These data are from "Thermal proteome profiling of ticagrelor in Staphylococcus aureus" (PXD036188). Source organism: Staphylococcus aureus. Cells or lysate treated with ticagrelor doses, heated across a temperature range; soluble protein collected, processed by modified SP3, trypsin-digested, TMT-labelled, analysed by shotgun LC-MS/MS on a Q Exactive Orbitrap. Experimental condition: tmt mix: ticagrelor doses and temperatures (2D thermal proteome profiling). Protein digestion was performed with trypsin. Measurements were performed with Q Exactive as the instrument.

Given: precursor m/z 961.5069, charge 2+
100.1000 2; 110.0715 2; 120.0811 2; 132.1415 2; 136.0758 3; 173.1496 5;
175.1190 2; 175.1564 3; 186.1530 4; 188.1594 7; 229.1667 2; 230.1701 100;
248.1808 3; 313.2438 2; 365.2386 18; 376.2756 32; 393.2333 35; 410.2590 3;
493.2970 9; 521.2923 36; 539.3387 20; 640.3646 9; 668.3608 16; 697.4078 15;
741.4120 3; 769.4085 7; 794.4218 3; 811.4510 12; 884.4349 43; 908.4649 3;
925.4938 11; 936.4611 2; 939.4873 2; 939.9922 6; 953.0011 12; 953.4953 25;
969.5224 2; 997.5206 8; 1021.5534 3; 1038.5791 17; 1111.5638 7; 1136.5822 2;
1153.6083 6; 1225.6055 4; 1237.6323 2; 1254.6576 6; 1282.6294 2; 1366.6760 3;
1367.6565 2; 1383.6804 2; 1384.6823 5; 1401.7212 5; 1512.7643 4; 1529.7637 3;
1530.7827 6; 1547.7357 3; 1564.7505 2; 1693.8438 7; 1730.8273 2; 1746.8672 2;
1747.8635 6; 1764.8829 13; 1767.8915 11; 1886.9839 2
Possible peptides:
1. (tmt)-YQFTDLNNGTYK(tmt): 99%
Modified residues: a TMT 6/10/11-plex tag on the N-terminus and a TMT 6/10/11-plex tag on K12 | Matched intensity: 81% | Backbone bonds with an ion: 11 of 11 | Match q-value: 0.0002 | Order not fixed by the main ion series: none
Peak annotations:
230.1701: cleaved tag
884.4349: b5
521.2923: b2
393.2333: b1
376.2756: y1
953.4953: precursor-NH3++ isotope
539.3387: y2
365.2386: a1
1038.5791: y7
668.3608: b3
697.4078: y4
953.0011: precursor-NH3++
811.4510: y5
925.4938: y6
640.3646: a3
493.2970: a2
997.5206: b6
769.4085: b4
1111.5638: b7
1254.6576: y9
1153.6083: y8
1401.7212: y10
1225.6055: b8
1512.7643: y11-NH3
908.4649: y6-NH3
1021.5534: y7-NH3
136.0758: imm(Y)
741.4120: a4
794.4218: y5-NH3
1282.6294: b9
1237.6323: y9-NH3
1383.6804: b10
1136.5822: y8-NH3
120.0811: imm(F)
969.5224: a6